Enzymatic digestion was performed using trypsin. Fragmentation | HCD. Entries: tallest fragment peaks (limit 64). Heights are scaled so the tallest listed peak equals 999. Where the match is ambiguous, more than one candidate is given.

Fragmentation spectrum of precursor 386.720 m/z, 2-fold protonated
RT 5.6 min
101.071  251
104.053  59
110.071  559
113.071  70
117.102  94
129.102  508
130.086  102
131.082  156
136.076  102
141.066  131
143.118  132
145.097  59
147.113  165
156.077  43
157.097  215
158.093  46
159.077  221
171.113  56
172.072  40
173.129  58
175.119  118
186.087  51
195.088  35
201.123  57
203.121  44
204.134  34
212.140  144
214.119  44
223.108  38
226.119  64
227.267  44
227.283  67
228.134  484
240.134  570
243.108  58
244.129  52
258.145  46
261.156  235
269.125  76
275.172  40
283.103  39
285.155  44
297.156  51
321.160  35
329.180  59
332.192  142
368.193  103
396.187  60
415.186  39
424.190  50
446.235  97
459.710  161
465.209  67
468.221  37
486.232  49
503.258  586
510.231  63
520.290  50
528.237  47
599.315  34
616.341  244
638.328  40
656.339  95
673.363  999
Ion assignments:
- y7, 673.363
- y5, 503.258
- a2, 129.102
- int(GLG), 228.134
- y6, 616.341
- y2, 261.156
- b2, 157.097
- y1, 147.113
- y3, 332.192
- int(GL-CO), 143.118
- y1-NH3, 130.086
- y4, 446.235
- y7-NH3, 656.339
- int(GNA), 243.108
- int(GL), 171.113
- y2-NH3, 244.129
- int(NA), 186.087
- y5-NH3, 486.232
- int(NA-CO), 158.093
- int(LGN), 285.155
- int(GN), 172.072
- y6-NH3, 599.315
Assignment: VGLGNANK
Chance of being right: 99%
Other candidates: -
Matched intensity: 52% | Backbone bonds with an ion: 7 of 7 | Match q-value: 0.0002 | Peptide ends: one end was not made by the enzyme | Stretches of unproven order: none